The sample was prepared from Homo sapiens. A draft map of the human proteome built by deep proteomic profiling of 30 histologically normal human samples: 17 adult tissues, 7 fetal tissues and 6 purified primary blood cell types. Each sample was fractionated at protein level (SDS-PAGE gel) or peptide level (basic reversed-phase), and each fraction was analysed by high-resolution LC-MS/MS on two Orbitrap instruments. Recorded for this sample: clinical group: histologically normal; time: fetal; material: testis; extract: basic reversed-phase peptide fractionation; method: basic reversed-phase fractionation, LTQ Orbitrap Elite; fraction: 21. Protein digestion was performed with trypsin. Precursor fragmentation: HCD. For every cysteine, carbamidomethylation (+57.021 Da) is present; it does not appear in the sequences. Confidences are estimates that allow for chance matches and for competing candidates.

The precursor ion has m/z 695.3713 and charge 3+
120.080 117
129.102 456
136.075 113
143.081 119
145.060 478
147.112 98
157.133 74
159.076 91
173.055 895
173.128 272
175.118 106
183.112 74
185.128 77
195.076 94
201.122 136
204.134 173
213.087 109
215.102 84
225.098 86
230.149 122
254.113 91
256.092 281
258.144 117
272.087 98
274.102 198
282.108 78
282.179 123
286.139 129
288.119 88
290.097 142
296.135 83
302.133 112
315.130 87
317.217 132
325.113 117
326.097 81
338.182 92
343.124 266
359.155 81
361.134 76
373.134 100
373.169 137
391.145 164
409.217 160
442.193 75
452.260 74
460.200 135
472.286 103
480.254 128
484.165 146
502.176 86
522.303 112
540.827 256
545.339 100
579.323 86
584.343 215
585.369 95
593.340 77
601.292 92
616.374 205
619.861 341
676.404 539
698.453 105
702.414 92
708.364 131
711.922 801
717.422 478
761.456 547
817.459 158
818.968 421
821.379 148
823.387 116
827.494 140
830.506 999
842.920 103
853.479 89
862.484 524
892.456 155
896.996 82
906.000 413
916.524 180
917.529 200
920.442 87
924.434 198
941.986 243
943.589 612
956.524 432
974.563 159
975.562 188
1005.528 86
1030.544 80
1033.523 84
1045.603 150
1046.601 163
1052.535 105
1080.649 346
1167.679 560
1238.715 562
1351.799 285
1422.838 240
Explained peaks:
147.11: y1
545.34: y4
616.37: y5
717.42: y6
830.51: y7
943.59: y8
1080.65: y9
540.83: y9^2
1167.68: y10
584.34: y10^2
1238.72: y11
619.86: y11^2
1351.80: y12
676.40: y12^2
1422.84: y13
711.92: y13^2
761.46: y14^2
818.97: y15^2
862.48: y16^2
906.00: y17^2
956.52: y18^2
173.06: b1
274.10: b2
361.13: b3
129.10: y1-H2O
258.14: y2-H2O
853.48: y16-H2O^2
897.00: y17-H2O^2
256.09: b2-H2O
343.12: b3-H2O
145.06: a1
157.13: AL-CO internal
159.08: AS internal
185.13: AL internal
215.10: DV internal
225.10: SH internal
272.09: SSD-H2O internal
286.14: DVA internal
290.10: SSD internal
296.14: ASH internal
302.13: SDV internal
338.18: SHI internal
373.17: SDVA internal
391.15: TSSD internal
409.22: LASH internal
Suggested sequence: [+43.0058]-ETSSDVALASHILTALREK
Probability correct: 99%
Modifications: carbamylation on the N-terminus
Protein match: DNA fragmentation factor subunit alpha (DFFA, O00273)
Protein positions: 230-248
Species: Homo sapiens
Precursor neutral mass: 2083.092 Da
Stretches of unproven order: L16-E18